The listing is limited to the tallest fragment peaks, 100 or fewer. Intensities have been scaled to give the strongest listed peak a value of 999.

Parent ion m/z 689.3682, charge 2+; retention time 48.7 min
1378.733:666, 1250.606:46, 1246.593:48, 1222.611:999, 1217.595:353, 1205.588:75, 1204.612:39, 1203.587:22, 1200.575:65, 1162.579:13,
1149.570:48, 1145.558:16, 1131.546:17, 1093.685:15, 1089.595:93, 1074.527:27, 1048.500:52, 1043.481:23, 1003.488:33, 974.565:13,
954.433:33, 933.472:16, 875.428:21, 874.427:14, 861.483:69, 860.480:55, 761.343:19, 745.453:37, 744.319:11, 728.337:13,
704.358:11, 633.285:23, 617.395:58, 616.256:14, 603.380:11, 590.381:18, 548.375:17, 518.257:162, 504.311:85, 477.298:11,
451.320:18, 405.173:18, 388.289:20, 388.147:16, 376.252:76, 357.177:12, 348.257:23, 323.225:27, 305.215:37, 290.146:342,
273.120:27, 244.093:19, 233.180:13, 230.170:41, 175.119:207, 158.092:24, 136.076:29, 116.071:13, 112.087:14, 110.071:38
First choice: (+304.21)-AQLQDLN(+0.98)DR (confidence 99%)
Error: -0.1 ppm
Share of listed intensity explained: 29%
Bonds covered: 8 of 8
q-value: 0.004
Source protein: Neurofilament light polypeptide (Nefl, P19527)
Observed mass: 1376.722 Da
Peak annotations: y2 290.146, y1 175.119, y4 518.257, b2 504.311, b1 376.252, b3 617.395, b5 860.480, tag ion 305.215, b4 745.453, y2-NH3 273.120, y1-NH3 158.092, a1 348.257, y5 633.285, y6 761.343, y3 405.173, y3-NH3 388.147, R-NH3 immonium 112.087, y5-NH3 616.256, y7 874.427, int. LQD 357.177, y6-NH3 744.319

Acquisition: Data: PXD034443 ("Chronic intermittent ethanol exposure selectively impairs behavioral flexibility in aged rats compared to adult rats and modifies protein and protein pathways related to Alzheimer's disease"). Sample: Rattus norvegicus. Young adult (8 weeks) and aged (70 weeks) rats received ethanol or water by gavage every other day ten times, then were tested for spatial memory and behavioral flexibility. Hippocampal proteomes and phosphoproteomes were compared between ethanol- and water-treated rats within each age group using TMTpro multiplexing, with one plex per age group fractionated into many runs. Recorded for this sample: material: hippocampus; time: young adult (8 weeks old at start); tmt mix: ethanol gavage and water gavage rats; fraction: 12. Peptides were generated by digestion with trypsin. The experiment used Q Exactive HF as its mass spectrometer.